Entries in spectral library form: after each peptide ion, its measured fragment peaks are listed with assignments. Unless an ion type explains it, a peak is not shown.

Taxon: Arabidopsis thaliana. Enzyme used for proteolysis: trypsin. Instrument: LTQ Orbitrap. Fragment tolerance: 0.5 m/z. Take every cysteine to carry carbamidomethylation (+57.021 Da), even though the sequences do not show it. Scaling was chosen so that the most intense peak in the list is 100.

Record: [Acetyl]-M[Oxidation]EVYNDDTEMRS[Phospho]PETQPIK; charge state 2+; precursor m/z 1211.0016
1918.6 / 3 (b15-H2O);
1836.4 / 2 (b14 M+1);
1835.6 / 3 (b14);
1611.7 / 7 (y13);
1512.6 / 12 (b12-H3PO4 M+1);
1511.5 / 16 (b12-H3PO4);
1497.6 / 4 (y12 M+1);
1496.6 / 7 (y12);
1442.7 / 5 (b11);
1398.7 / 7 (y12-H3PO4);
1297.9 / 3 (y11-H3PO4);
1266.7 / 4 (y10);
1162.0 / 100 (prec-H3PO4^2);
1052.3 / 5 (y17^2);
1002.5 / 3 (y16^2);
881.4 / 2 (y8-H3PO4);
813.5 / 4 (y7 M+1);
812.5 / 20 (y7);
794.5 / 3 (y7-H2O);
757.5 / 3 (y13-H3PO4^2);
748.8 / 4 (y12^2);
586.5 / 5 (y5);
468.3 / 4 (y4-NH3);
418.2 / 3 (b3);
357.4 / 3 (y3)
Certainty: 99%

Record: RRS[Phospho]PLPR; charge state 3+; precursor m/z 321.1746
483.5 / 12 (y4 M+1);
482.3 / 50 (y4);
480.1 / 5 (b3);
383.3 / 3 (b3-H3PO4 M+1);
382.2 / 22 (b3-H3PO4);
288.6 / 100 (prec-H3PO4^3);
272.2 / 15 (y2);
191.6 / 53 (b3-H3PO4^2)
Certainty: 85%